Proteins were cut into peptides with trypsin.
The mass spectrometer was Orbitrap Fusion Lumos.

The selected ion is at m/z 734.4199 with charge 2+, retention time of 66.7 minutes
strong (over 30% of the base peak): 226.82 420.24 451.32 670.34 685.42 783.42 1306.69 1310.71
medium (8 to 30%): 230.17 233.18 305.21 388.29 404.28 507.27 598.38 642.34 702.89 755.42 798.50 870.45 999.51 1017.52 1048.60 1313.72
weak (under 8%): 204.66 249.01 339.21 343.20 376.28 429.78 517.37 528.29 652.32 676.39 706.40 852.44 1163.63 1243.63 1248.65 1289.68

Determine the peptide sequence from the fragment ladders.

With m/z 734.4199 and charge 2+, the precursor has a neutral mass of 1466.825 Da.

With water plus a proton (19.018) as the starting point, the y ladder from the C-terminus reads:
y1 451.32: +432.30 = K(+304.21)
y2 598.38: +147.06 = F
y3 685.42: +87.04 = S
y4 798.50: +113.08 = L/I
y6 1048.60: +250.10 = tentatively S + Y, order unknown
What remains between the final y ion and the whole peptide (MH+)? 419.23 = D with the terminal +304.21

In the b series, reading runs from the N-terminus and begins at a proton (1.007):
b1 420.24: +419.23 = D with the terminal +304.21
b2 507.27: +87.03 = S
b3 670.34: +163.07 = Y
b4 783.42: +113.08 = L/I
b5 870.45: +87.03 = S
b6 1017.52: +147.07 = F
Delta mass, final b ion to full peptide (MH+ minus water): 432.30 = K(+304.21)

The assignment is [+304.2071]-DSYISFK[+304.2071], and calculation gives its mass as 1466.827 Da. The masses do not tell L from I, so that choice is not read from the ladders.

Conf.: 0.99
Marked peaks: whole tag at 305.21; b1 at 420.24; y1 at 451.32; b2 at 507.27; y2 at 598.38; a3 at 642.34; b3-H2O at 652.32; b3 at 670.34; y3 at 685.42; a4 at 755.42; b4 at 783.42; y4 at 798.50; b5-H2O at 852.44; b5 at 870.45; b6-H2O at 999.51; b6 at 1017.52; y6 at 1048.60